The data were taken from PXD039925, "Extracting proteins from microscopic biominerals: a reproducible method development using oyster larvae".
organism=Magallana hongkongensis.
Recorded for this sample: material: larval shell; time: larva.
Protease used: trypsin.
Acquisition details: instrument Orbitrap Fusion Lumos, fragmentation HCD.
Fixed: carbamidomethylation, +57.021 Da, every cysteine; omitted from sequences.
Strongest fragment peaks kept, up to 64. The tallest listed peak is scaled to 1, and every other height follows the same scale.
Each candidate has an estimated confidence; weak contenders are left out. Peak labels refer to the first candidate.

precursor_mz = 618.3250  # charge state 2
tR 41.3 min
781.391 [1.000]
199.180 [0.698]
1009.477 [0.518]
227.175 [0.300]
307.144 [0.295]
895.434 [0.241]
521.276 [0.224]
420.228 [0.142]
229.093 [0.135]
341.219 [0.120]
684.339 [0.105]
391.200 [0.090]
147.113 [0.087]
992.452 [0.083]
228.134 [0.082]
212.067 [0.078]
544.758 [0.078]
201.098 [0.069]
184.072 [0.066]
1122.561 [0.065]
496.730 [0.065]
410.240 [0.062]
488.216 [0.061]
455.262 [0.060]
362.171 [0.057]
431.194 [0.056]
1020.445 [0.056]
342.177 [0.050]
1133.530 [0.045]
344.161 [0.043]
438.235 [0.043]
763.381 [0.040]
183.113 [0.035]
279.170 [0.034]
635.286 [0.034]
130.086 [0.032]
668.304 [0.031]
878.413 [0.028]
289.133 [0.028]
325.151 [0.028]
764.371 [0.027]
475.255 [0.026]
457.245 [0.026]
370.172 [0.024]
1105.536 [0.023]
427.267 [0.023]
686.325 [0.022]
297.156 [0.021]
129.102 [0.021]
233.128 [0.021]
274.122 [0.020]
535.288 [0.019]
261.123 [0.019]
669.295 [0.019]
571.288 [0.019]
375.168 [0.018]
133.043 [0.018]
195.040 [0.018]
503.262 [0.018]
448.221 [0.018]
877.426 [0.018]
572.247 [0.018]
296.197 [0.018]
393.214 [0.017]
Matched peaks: 129.102 y(1)-H2O, 130.086 y(1)-NH3, 133.043 C(cam) immonium, 147.113 y(1), 199.180 a(2), 201.098 internal NN-CO, 227.175 b(2), 228.134 internal LN, 229.093 internal NN, 233.128 internal PY-CO, 261.123 internal PY, 274.122 internal LC, 289.133 y(2)-H2O, 307.144 y(2), 341.219 b(3), 342.177 internal LNN, 344.161 internal PYT-H2O, 362.171 internal PYT, 375.168 internal NPY, 391.200 y(6)^2+, 420.228 y(3), 427.267 a(4), 438.235 b(4)-NH3, 448.221 y(7)^2+, 455.262 b(4), 475.255 internal PYTL, 496.730 y(8)-NH3^2+, 503.262 y(4)-H2O, 521.276 y(4), 535.288 b(5)-NH3, 635.286 internal PYTLC, 684.339 y(5), 763.381 y(6)-H2O, 764.371 y(6)-NH3, 781.391 y(6), 877.426 y(7)-H2O, 878.413 y(7)-NH3, 895.434 y(7), 992.452 y(8)-NH3, 1009.477 y(8), 1105.536 y(9)-NH3, 1122.561 y(9)
ID: LLNNPYTLCK - firm
Monoisotopic mass: 1234.6380 Da | Error: -2.1 ppm | Bonds covered: 9 of 9